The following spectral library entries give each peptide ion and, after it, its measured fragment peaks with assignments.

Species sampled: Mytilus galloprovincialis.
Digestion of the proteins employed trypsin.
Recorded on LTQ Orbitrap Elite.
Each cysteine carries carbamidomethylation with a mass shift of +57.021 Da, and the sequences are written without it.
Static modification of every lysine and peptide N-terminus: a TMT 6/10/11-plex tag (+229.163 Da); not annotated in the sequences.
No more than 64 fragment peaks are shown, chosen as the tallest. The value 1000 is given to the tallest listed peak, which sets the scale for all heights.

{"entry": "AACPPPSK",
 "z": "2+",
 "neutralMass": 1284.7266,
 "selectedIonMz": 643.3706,
 "mz_values": [110.072, 188.161, 188.298, 195.114, 230.097, 230.171, 231.773, 237.137, 248.182, 251.248, 255.250, 255.262, 256.533, 257.256, 259.275, 273.214, 286.996, 301.208, 344.251, 355.146, 355.810, 372.006, 372.245, 376.278, 380.928, 393.228, 393.763, 394.466, 403.237, 428.472, 440.264, 441.266, 463.311, 476.391, 484.106, 494.334, 499.291, 503.298, 504.282, 532.277, 534.098, 538.320, 560.362, 596.349, 597.342, 610.380, 619.351, 629.331, 646.662, 656.412, 657.415, 753.475, 754.468, 914.501, 922.577, 928.471, 951.954, 955.533, 985.533, 999.576, 1127.609, 1128.609, 1131.625, 1258.438],
 "intensity_values": [53, 54, 24, 44, 36, 446, 23, 28, 47, 479, 32, 576, 24, 735, 644, 154, 23, 290, 108, 42, 27, 24, 380, 118, 24, 28, 23, 24, 45, 33, 24, 108, 35, 27, 24, 45, 45, 24, 474, 659, 26, 53, 468, 29, 101, 45, 27, 43, 29, 50, 1000, 56, 942, 93, 34, 39, 33, 42, 74, 73, 70, 310, 124, 39],
 "ion": ["", "", "", "internal PP", "", "tag ion", "", "", "", "", "", "", "", "", "", "a(1)", "", "b(1)", "a(2)", "internal CPP", "", "", "b(2)", "y(1)", "", "", "", "", "", "", "", "", "y(2)", "", "", "", "", "", "a(3)", "b(3)", "", "", "y(3)", "", "", "", "", "b(4)", "", "", "y(4)", "", "y(5)", "y(6)", "", "", "", "", "y(7)", "", "", "", "", ""]}
ID confidence: 99%

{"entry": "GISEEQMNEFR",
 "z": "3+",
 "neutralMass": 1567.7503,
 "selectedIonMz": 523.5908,
 "mz_values": [101.195, 102.000, 102.055, 103.945, 107.424, 108.757, 125.973, 131.270, 136.076, 146.462, 153.494, 161.204, 185.842, 194.425, 227.385, 231.066, 242.107, 253.255, 255.261, 259.275, 261.270, 261.708, 265.244, 267.160, 276.808, 278.838, 280.925, 291.408, 298.452, 305.228, 322.189, 367.682, 400.278, 433.220, 466.826, 474.869, 487.309, 489.889, 533.600, 548.239, 588.355, 596.538, 616.351, 696.314, 711.859, 713.514, 736.920, 745.393, 749.264, 752.395, 803.987, 824.371, 912.274, 921.968, 1076.389, 1078.143, 1099.822, 1192.147, 1233.157, 1365.403, 1416.388, 1505.474],
 "intensity_values": [191, 172, 554, 173, 184, 184, 193, 178, 315, 217, 202, 211, 222, 223, 219, 207, 225, 293, 249, 354, 445, 240, 279, 288, 241, 290, 239, 224, 230, 261, 245, 245, 388, 354, 256, 305, 581, 295, 272, 365, 488, 311, 1000, 427, 317, 311, 328, 303, 309, 322, 307, 349, 365, 319, 365, 377, 361, 375, 412, 399, 468, 477],
 "ion": ["", "", "immonium E", "", "", "", "", "", "", "", "", "", "", "", "", "", "", "", "", "", "", "", "", "", "", "", "", "", "", "", "y(2)", "", "b(2)", "y(3)-H2O", "", "", "b(3)", "", "", "", "a(4)", "", "b(4)", "y(5)", "", "", "", "b(5)", "", "", "", "y(6)", "", "", "", "", "", "", "", "", "", ""]}
ID confidence: 99%

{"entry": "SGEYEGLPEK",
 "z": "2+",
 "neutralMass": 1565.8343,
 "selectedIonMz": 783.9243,
 "mz_values": [108.584, 175.156, 185.734, 188.160, 230.170, 253.242, 257.255, 259.262, 259.275, 260.204, 265.425, 275.306, 289.207, 295.105, 317.203, 334.804, 348.951, 357.968, 364.011, 367.442, 373.138, 374.224, 376.275, 395.682, 406.136, 429.090, 458.280, 475.271, 476.214, 503.266, 524.273, 545.312, 596.474, 600.257, 602.371, 622.621, 638.332, 659.361, 715.452, 753.981, 767.377, 772.472, 785.543, 787.742, 795.375, 824.399, 852.394, 937.480, 948.426, 965.482, 966.472, 1038.653, 1074.563, 1110.177, 1191.567, 1192.234, 1224.898, 1250.637, 1296.987, 1408.702, 1409.705, 1411.731, 1412.722, 1568.909],
 "intensity_values": [51, 69, 45, 50, 646, 899, 939, 72, 759, 57, 54, 47, 76, 48, 135, 50, 50, 49, 46, 61, 45, 93, 234, 47, 45, 47, 72, 140, 66, 258, 58, 54, 55, 54, 1000, 57, 96, 84, 108, 57, 87, 123, 60, 63, 271, 97, 737, 509, 166, 385, 88, 65, 79, 74, 73, 73, 78, 108, 78, 103, 420, 262, 276, 84],
 "ion": ["", "", "", "", "tag ion", "", "", "", "", "", "", "", "a(1)", "", "b(1)", "", "", "", "", "", "", "b(2)", "y(1)", "", "", "", "", "a(3)", "", "b(3)", "y(7)-NH3²⁺", "", "", "", "y(3)", "", "", "", "y(4)", "", "a(5)", "y(5)", "", "", "b(5)", "a(6)", "b(6)", "a(7)", "", "b(7)", "", "", "", "", "b(9)", "", "", "y(9)", "", "", "", "", "", ""]}
ID confidence: 99%

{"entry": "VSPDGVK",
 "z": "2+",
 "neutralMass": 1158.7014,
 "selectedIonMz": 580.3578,
 "mz_values": [134.570, 136.076, 173.149, 179.938, 212.769, 230.170, 253.241, 257.255, 259.262, 259.275, 262.217, 265.128, 301.243, 315.523, 328.231, 329.238, 344.960, 376.276, 381.395, 384.692, 388.275, 403.057, 416.270, 422.710, 456.124, 490.010, 505.249, 515.289, 532.365, 560.172, 562.804, 582.121, 590.971, 609.325, 613.021, 628.348, 647.391, 685.374, 687.883, 744.445, 755.088, 756.444, 778.742, 784.438, 797.958, 800.490, 801.872, 810.678, 818.627, 824.612, 831.478, 904.283, 930.539, 949.318, 956.027, 986.906, 1001.573, 1002.583, 1004.588, 1024.545, 1063.477, 1093.430, 1140.919, 1155.487],
 "intensity_values": [25, 31, 30, 28, 25, 489, 1000, 943, 36, 656, 27, 23, 141, 31, 24, 120, 25, 172, 29, 25, 46, 27, 118, 26, 25, 29, 29, 29, 275, 25, 28, 30, 28, 26, 26, 127, 29, 41, 28, 193, 32, 68, 39, 45, 33, 36, 32, 34, 32, 34, 229, 35, 65, 37, 40, 38, 74, 456, 262, 36, 36, 54, 39, 43],
 "ion": ["", "", "", "", "", "tag ion", "", "", "", "", "", "", "a(1)", "", "", "b(1)", "", "y(1)", "", "", "a(2)", "", "b(2)", "", "", "", "", "", "y(3)", "", "", "", "", "", "", "b(4)", "y(4)", "b(5)", "", "y(5)", "", "a(6)", "", "b(6)", "", "", "", "", "", "", "y(6)", "", "", "", "", "", "", "", "", "", "", "", "", ""]}
ID confidence: 99%